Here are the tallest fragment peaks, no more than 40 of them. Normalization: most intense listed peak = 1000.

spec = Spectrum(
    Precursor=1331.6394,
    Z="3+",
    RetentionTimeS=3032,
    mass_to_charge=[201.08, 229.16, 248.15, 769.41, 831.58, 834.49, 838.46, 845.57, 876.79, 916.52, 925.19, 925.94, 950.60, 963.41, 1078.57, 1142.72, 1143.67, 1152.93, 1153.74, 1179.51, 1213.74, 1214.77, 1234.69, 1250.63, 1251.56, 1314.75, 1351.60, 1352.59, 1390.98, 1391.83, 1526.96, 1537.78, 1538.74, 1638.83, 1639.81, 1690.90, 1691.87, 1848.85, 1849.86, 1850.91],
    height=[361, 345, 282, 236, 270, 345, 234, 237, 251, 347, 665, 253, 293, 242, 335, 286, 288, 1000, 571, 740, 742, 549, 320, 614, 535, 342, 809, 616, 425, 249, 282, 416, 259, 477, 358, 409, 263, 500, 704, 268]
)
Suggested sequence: DIFPVTIKNNAPTDYPIGSTPITWTATDENNNEDTK, 90%
PTMs: none
Formula: C175H266N44O63
Monoisotopic mass: 3991.8963 Da
Bonds covered: 17 of 35
Protein: Type 3a cellulose-binding domain protein (Ccel_1491, B8I218)
Location: 946-981
Protein's organism: Ruminiclostridium cellulolyticum
Fragment annotation: 201.08 (a2+); 229.16 (b2+); 248.15 (y2+); 769.41 (y13++); 834.49 (y7+); 845.57 (b15++); 876.79 (y15++); 925.19 (y16++); 950.60 (b17++); 963.41 (y8+); 1078.57 (y9+); 1142.72 (b10+); 1143.67 (y21-H2O++); 1152.93 (y21++); 1179.51 (y10+); 1213.74 (b11+); 1214.77 (b11+ isotope); 1250.63 (y11+); 1251.56 (y11+ isotope); 1351.60 (y12+); 1352.59 (y12+ isotope); 1390.98 (y25++); 1526.96 (b14+); 1537.78 (y13+); 1538.74 (y13+ isotope); 1638.83 (y14+); 1639.81 (y14+ isotope); 1848.85 (y16+); 1849.86 (y16+ isotope)

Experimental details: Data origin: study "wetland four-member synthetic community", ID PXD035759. Sample details: organism: Ruminiclostridium cellulolyticum + Desulfovibrio vulgaris + Methanospirillum hungatei + Methanosaeta concilii; strain: H10 + Hildenborough + JF-1 + GP6; material: cells (quad-culture cell pellet); medium: modified VM medium with 10 g/L cellulose. Digestion of the proteins employed trypsin. Instrument used: LTQ Orbitrap Elite. Fragmentation used: HCD. Fragment masses are of low resolution, good to about 0.5 m/z.